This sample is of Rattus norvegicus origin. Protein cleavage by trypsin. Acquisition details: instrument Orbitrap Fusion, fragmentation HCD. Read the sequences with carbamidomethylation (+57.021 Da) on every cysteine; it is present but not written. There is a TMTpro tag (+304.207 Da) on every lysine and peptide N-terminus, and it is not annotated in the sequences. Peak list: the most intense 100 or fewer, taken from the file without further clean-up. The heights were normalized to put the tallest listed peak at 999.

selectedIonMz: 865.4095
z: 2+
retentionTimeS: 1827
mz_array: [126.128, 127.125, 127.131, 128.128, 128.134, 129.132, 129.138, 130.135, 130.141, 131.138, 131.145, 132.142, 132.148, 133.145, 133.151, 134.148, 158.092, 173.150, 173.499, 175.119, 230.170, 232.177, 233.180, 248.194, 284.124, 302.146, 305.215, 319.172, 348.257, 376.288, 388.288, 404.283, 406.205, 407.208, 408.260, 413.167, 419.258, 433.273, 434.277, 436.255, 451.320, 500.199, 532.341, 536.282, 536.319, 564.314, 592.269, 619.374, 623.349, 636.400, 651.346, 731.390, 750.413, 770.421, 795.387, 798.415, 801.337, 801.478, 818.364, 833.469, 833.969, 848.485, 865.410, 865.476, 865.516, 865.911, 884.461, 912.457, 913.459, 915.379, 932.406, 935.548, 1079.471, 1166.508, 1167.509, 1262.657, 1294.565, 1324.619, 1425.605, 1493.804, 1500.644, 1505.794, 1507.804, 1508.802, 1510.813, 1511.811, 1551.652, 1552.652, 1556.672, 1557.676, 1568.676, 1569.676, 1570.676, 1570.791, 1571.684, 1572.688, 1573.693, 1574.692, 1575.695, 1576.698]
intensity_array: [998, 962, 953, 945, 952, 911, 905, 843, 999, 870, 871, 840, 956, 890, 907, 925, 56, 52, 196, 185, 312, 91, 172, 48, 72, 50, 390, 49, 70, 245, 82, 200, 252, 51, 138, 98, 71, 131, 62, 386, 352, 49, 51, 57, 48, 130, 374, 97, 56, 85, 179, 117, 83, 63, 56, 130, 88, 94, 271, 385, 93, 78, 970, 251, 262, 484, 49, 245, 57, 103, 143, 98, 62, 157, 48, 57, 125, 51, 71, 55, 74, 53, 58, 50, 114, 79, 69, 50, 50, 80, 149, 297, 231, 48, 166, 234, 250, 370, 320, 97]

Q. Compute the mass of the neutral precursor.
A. It is 1728.804 Da, since (m/z − 1.00728) × 2 gives that value.

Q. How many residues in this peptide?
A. Its length is 13 residues.

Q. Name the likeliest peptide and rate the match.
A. MQSFNPEGESSGR 0.99

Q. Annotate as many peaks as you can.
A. 126.128 (reporter ion), 127.125 (reporter ion), 127.131 (reporter ion), 128.128 (reporter ion), 128.134 (reporter ion), 129.132 (reporter ion), 129.138 (reporter ion), 130.135 (reporter ion), 130.141 (reporter ion), 131.138 (reporter ion), 131.145 (reporter ion), 132.142 (reporter ion), 132.148 (reporter ion), 133.145 (reporter ion), 133.151 (reporter ion), 134.148 (reporter ion), 158.092 (y1-NH3), 175.119 (y1), 284.124 (internal PEG), 302.146 (y3-NH3), 305.215 (whole tag), 319.172 (y3), 406.205 (y4), 407.208 (y4+i), 408.260 (a1), 413.167 (internal PEGE), 436.255 (b1), 500.199 (internal PEGES), 536.319 (a2), 564.314 (b2), 592.269 (y6), 623.349 (a3), 651.346 (b3), 770.421 (a4), 798.415 (b4), 801.337 (y8-NH3), 818.364 (y8), 865.410 (p²⁺), 865.911 (p²⁺+i), 884.461 (a5), 912.457 (b5), 913.459 (b5+i), 915.379 (y9-NH3), 932.406 (y9), 1079.471 (y10), 1166.508 (y11), 1167.509 (y11+i), 1294.565 (y12), 1324.619 (b9)

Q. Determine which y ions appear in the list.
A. y1, y3, y4, y6, y8, y9, y10, y11 and y12.

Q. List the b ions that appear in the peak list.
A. b1, b2, b3, b4, b5 and b9.

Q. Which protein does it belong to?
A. DNA-directed RNA polymerase II subunit GRINL1A (Polr2m, Q91XQ4), residues 336 to 348; number of other genes with the same peptide: 1.

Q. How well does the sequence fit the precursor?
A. theoretical_mz=865.4104; error=-1.0 ppm.